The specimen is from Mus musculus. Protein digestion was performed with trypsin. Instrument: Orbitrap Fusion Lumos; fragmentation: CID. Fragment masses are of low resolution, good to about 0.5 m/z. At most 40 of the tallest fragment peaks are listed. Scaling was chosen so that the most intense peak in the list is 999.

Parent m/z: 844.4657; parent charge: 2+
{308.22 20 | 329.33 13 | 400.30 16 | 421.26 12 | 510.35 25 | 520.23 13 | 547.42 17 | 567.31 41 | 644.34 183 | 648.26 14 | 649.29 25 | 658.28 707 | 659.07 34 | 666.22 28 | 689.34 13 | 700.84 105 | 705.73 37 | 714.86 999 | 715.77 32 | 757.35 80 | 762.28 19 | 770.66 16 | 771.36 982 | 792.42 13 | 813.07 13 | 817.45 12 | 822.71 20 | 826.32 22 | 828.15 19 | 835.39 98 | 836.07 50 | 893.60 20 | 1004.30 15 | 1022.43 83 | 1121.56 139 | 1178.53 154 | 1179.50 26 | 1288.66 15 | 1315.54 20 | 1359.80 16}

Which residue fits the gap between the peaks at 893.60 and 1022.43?
The match is glutamate (E): gap 128.83, residue mass 129.04.

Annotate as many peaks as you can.
510.35	y(4)
567.31	y(5) +G
666.22	y(6) +V
893.60	b(7)
1022.43	b(8) +E
1121.56	b(9) +V
1178.53	b(10) +G
658.28	b(11)²⁺ +H
714.86	b(12)²⁺ +L
771.36	b(13)²⁺ +I
649.29	y(6)-NH3
835.39	prec-H2O²⁺
1179.50	b(10)+i

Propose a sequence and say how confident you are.
(+229.16)-VAFTGSTEVGHLIQ, probability 0.99